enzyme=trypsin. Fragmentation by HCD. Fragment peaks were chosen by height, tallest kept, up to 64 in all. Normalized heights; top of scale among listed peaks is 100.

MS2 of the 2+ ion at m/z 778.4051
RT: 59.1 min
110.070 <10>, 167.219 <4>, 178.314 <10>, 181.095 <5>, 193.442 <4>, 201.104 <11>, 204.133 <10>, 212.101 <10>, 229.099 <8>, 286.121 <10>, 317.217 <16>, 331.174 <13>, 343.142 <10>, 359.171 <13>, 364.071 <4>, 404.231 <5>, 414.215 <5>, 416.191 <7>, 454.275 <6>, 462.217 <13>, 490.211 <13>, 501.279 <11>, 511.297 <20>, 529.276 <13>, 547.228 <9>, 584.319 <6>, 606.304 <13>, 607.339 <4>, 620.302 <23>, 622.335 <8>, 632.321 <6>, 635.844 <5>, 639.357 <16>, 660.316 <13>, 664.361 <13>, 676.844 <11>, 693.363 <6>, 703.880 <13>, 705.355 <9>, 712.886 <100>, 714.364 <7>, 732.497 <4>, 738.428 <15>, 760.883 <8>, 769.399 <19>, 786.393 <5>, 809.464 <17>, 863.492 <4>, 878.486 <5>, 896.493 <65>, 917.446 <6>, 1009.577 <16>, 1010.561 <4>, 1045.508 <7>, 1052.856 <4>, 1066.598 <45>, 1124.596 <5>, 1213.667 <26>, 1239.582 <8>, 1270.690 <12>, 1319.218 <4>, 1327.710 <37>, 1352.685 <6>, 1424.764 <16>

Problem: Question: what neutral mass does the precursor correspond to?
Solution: (m/z − 1.00728) × 2 = 1554.796 Da.

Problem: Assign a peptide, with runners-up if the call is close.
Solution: {"MPGGFGLSAVQGHLGK": 0.99}

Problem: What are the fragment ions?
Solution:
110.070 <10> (imm. H), 167.219 <4> (?), 178.314 <10> (?), 181.095 <5> (?), 193.442 <4> (?), 201.104 <11> (a2+), 204.133 <10> (y2+), 212.101 <10> (int. PGG), 229.099 <8> (b2+), 286.121 <10> (b3+), 317.217 <16> (y3+), 331.174 <13> (?), 343.142 <10> (b4+), 359.171 <13> (int. PGGF), 364.071 <4> (?), 404.231 <5> (?), 414.215 <5> (?), 416.191 <7> (int. PGGFG), 454.275 <6> (y4+), 462.217 <13> (a5+), 490.211 <13> (b5+), 501.279 <11> (?), 511.297 <20> (y5+), 529.276 <13> (int. PGGFGL), 547.228 <9> (b6+), 584.319 <6> (?), 606.304 <13> (?), 607.339 <4> (y12++), 620.302 <23> (b13++), 622.335 <8> (y6-NH3+), 632.321 <6> (a7+), 635.844 <5> (y13++), 639.357 <16> (y6+), 660.316 <13> (b7+), 664.361 <13> (y14++), 676.844 <11> (b14++), 693.363 <6> (?), 703.880 <13> (y15-H2O++), 705.355 <9> (b15++), 712.886 <100> (y15++), 714.364 <7> (?), 732.497 <4> (?), 738.428 <15> (y7+), 760.883 <8> (?), 769.399 <19> (prec-H2O++), 786.393 <5> (?), 809.464 <17> (y8+), 863.492 <4> (?), 878.486 <5> (y9-H2O+), 896.493 <65> (y9+), 917.446 <6> (b10+), 1009.577 <16> (y10+), 1010.561 <4> (?), 1045.508 <7> (b11+), 1052.856 <4> (?), 1066.598 <45> (y11+), 1124.596 <5> (?), 1213.667 <26> (y12+), 1239.582 <8> (b13+), 1270.690 <12> (y13+), 1319.218 <4> (?), 1327.710 <37> (y14+), 1352.685 <6> (b14+), 1424.764 <16> (y15+)

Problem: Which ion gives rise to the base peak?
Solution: m/z 712.886: y15++, the last 15 residues (PGGFGLSAVQGHLGK), charge 2+.

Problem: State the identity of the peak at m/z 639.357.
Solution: m/z 639.357 is assigned as y6+, that is, the last 6 residues (QGHLGK), charge 1+.